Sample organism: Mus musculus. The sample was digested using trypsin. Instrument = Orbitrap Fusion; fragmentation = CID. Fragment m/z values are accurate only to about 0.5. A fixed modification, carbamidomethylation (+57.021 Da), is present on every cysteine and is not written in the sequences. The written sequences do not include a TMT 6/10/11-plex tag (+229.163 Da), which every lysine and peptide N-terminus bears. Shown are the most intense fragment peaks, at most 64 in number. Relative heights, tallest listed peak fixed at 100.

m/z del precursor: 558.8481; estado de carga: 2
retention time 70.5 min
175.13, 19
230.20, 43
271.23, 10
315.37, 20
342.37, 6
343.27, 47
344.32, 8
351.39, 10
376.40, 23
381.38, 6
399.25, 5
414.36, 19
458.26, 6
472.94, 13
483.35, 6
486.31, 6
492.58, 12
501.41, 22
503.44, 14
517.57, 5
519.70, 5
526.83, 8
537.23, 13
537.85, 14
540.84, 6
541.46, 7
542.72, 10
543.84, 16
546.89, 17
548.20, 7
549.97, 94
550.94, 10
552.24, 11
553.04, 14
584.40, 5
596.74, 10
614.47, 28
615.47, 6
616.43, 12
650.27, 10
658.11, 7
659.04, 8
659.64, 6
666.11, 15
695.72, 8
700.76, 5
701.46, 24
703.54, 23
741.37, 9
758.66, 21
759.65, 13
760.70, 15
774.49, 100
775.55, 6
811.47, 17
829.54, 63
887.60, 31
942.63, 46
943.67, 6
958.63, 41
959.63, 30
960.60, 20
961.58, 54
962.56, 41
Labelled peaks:
- 175.13: y1
- 503.44: y4
- 616.43: y5
- 703.54: y6
- 774.49: y7
- 343.27: b1
- 414.36: b2
- 501.41: b3
- 614.47: b4
- 701.46: b5
- 829.54: b6
- 942.63: b7
- 271.23: y2-NH3
- 399.25: y3-NH3
- 486.31: y4-NH3
- 483.35: b3-H2O
- 811.47: b6-H2O
- 315.37: a1
- 549.97: p-H2O^2+
- 615.47: b4 13C
- 775.55: y7 13C
- 943.67: b7 13C
Proposed peptides:
* LASLSQLR	0.99
Mods: only the fixed ones; Error: -4.4 ppm; Bond coverage: 7 of 7; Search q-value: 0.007; Source protein: Leucine-rich single-pass membrane protein 2 (Lsmem2, A0A571BE98); Location: 132-139; Protein's organism: Mus musculus